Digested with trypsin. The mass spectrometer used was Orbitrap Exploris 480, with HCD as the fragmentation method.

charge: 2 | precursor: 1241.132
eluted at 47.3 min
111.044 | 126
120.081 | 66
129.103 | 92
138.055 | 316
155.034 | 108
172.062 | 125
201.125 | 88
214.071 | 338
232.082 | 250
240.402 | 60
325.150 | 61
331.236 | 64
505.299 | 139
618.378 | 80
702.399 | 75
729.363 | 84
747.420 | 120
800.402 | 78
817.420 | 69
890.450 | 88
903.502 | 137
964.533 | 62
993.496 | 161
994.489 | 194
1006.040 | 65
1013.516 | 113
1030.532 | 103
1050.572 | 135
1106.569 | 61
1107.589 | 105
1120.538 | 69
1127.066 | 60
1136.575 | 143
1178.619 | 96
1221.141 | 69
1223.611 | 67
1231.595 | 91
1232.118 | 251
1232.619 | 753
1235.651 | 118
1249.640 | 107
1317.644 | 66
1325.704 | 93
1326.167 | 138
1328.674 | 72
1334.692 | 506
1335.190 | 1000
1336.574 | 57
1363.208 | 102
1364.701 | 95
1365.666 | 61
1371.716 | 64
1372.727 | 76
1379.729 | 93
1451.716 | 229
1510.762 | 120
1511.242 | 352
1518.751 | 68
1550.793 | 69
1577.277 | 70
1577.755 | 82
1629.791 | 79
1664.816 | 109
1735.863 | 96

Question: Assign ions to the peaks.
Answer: y3 +IAK (331.236) | y6 +LEE (702.399) | y8 +YV (964.533) | y10 +GD (1136.575) | y11 +V (1235.651) | y12 +E (1364.701) | y13 +S (1451.716) | y14 +V (1550.793) | y15 +N (1664.816) | y16 +A (1735.863) | y18^2+ +KF (1006.040) | y20^2+ +ND (1120.538) | b7 (817.420) | b9 +NV (1030.532) | y1-18 (129.103) | y2-17 (201.125) | b6-17 (729.363) | b7-17 (800.402) | b9-17 (1013.516) | b12-17 (1328.674) | prec-18^2+ (1232.118) | prec-17^2+ (1232.619) | imm. F (120.081)

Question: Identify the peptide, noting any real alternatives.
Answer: QLNDKFANVSEVGDYVLEEIAK [0.99]

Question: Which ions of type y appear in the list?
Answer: y3, y6, y8, y10, y11, y12, y13, y14, y15, y16, y18 and y20.

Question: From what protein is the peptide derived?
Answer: Biopolymer transport protein ExbD/TolR (Celly_1829, F0RC18, Cellulophaga lytica), residues 86 to 107.